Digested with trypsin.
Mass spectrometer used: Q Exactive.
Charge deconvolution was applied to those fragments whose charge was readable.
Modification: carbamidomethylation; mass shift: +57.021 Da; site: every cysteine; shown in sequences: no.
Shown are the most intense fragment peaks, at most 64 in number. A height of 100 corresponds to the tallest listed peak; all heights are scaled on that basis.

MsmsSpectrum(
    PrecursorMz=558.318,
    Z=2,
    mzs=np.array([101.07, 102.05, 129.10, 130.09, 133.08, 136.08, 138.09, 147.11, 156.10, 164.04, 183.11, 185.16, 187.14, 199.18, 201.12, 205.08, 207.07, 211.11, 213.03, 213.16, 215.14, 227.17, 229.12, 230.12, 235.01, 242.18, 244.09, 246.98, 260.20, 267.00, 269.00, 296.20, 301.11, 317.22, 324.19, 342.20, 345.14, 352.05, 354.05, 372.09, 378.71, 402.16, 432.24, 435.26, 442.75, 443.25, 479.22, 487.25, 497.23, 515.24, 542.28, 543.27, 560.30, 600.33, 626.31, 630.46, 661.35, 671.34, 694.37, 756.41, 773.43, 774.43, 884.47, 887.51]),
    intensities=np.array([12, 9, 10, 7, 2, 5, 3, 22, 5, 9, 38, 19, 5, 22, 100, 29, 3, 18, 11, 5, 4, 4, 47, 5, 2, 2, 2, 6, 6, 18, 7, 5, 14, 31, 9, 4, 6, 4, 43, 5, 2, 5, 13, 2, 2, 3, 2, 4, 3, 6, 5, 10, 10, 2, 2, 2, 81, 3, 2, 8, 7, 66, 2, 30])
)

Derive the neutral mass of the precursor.
In daltons, 1114.621, from (m/z − 1.00728) × 2.

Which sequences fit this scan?
EVILTQDGLK
Estimated probability: 99%

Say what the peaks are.
101.07 is imm. Q; 102.05 is a1+; 129.10 is y1-H2O+; 130.09 is y1-NH3+; 147.11 is y1+; 185.16 is internal VI-CO; 187.14 is internal LT-CO; 199.18 is internal IL-CO; 201.12 is a2+; 211.11 is b2-H2O+; 213.16 is internal VI; 215.14 is internal LT; 227.17 is internal IL; 229.12 is b2+; 242.18 is y2-H2O+; 244.09 is internal QD; 260.20 is y2+; 317.22 is y3+; 324.19 is b3-H2O+; 342.20 is b3+; 345.14 is internal TQD; 378.71 is y7-H2O++; 402.16 is internal TQDG; 432.24 is y4+; 435.26 is y8-H2O++; 543.27 is y5-NH3+; 560.30 is y5+; 661.35 is y6+; 756.41 is y7-H2O+; 774.43 is y7+; 887.51 is y8+

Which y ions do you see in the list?
y1, y2, y3, y4, y5, y6, y7 and y8.

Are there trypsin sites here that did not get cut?
No missed sites.

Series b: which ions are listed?
b2 and b3.